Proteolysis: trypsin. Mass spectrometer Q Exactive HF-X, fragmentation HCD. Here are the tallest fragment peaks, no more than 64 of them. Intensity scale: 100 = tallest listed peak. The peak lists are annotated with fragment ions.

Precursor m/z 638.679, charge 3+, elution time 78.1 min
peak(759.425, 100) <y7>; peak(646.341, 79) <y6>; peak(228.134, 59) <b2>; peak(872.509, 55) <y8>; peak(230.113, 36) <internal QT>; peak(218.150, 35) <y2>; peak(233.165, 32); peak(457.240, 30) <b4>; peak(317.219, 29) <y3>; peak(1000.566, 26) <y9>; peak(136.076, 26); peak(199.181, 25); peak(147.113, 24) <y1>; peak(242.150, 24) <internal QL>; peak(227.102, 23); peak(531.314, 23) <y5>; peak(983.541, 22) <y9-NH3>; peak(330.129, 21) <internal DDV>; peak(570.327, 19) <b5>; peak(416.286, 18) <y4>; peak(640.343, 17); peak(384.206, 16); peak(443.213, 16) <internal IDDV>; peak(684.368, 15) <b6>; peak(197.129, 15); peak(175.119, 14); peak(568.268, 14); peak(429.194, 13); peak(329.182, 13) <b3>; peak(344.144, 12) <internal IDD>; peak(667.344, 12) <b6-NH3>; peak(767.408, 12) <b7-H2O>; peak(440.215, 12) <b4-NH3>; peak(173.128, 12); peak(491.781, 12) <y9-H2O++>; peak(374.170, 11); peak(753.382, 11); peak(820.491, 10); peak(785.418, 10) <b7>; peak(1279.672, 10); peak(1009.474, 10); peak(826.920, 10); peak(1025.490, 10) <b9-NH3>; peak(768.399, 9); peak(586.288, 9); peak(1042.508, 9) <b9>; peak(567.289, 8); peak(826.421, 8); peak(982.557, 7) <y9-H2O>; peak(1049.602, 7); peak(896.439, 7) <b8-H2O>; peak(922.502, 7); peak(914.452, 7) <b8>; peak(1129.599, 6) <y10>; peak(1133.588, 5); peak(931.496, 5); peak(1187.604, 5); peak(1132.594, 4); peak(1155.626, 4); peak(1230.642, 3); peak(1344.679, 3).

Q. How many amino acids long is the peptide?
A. 17 residues.

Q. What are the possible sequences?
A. VQTQLNTEQLIDDVVAK
Assignment confidence: 0.99

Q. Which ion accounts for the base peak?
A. mz=759.425; ion=y7; description=the last 7 residues (IDDVVAK), charge 1+

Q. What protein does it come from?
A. UAP56-interacting factor (Fyttd1, Q91Z49), residues 198 to 214.